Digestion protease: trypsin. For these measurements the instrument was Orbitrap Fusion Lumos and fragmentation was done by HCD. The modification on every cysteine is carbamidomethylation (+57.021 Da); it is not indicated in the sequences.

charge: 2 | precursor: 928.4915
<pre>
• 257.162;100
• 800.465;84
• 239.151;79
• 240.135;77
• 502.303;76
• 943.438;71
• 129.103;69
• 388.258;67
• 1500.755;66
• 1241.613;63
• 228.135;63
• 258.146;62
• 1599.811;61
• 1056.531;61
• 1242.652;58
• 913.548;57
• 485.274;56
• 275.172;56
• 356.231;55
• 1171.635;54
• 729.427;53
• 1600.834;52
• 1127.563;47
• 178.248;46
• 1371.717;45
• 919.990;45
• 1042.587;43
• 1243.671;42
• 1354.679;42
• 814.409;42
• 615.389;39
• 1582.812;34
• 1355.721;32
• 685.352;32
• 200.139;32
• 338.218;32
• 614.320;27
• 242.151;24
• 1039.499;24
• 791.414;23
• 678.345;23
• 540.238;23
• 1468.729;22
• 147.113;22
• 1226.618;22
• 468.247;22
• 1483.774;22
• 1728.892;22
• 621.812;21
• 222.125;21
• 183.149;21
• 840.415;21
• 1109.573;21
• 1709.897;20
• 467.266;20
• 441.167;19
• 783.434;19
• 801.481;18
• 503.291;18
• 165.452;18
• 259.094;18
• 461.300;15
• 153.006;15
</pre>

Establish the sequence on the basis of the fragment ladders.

The 2+ precursor ion, m/z 928.4915, has neutral mass 1854.968 Da.

y series | from C-terminus | start H2O + H+ (19.018):
y1 147.113: +128.095 = K
y2 275.172: +128.059 = Q
y3 388.258: +113.086 = L/I
y4 502.303: +114.045 = N
y5 615.389: +113.086 = L/I
y6 729.427: +114.038 = N
y7 800.465: +71.038 = A
y8 913.548: +113.083 = L/I
y9 1042.587: +129.039 = E
y10 1171.635: +129.048 = E
y12 1371.717: +200.082 = a gap (could be A + E, in either order)
y13 1500.755: +129.038 = E
y14 1599.811: +99.056 = V
What is left from the last y ion to MH+: 256.16 = a gap (could be K + Q, in either order)

b ions: N-terminus first, starting mass one proton (1.007):
b2 257.162: +256.155 = a gap (could be K + Q, in either order)
b3 356.231: +99.069 = V
b4 485.274: +129.043 = E
b5 614.320: +129.046 = E
b6 685.352: +71.032 = A
b7 814.409: +129.057 = E
b8 943.438: +129.029 = E
b9 1056.531: +113.093 = L/I
b10 1127.563: +71.032 = A
b11 1241.613: +114.050 = N
b12 1354.679: +113.066 = L/I
b13 1468.729: +114.050 = N
Taking water and the last b ion from MH+ leaves 369.24 = a gap that this step does not resolve

Sequence with mass gaps: [gap 256.155]VEEAEELANLNLQK. Mass does not tell L from I, so L stands for either.

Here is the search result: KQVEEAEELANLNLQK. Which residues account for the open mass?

KQ accounts for the 256.155 gap (calc. 256.154).
The peptide's calculated mass is 1854.969 Da.

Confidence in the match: 0.99
Peak annotations: {"y1-H2O": 129.10, "y1": 147.11, "QV-CO internal": 200.14, "QV internal": 228.14, "b2-H2O": 239.15, "b2-NH3": 240.14, "LQ internal": 242.15, "b2": 257.16, "y2-NH3": 258.15, "EE internal": 259.09, "y2": 275.17, "b3-H2O": 338.22, "b3": 356.23, "y3": 388.26, "b4-H2O": 467.27, "b4-NH3": 468.25, "b4": 485.27, "y4": 502.30, "b5": 614.32, "y5": 615.39, "b6": 685.35, "y6": 729.43, "y7-NH3": 783.43, "b14^2+": 791.41, "y7": 800.47, "b7": 814.41, "y8": 913.55, "precursor-NH3^2+": 919.99, "b8": 943.44, "b9-NH3": 1039.50, "y9": 1042.59, "b9": 1056.53, "b10": 1127.56, "y10": 1171.64, "b11": 1241.61, "y11": 1242.65, "b12": 1354.68, "y12": 1371.72, "b13": 1468.73, "y13": 1500.76, "y14-NH3": 1582.81, "y14": 1599.81, "b15": 1709.90}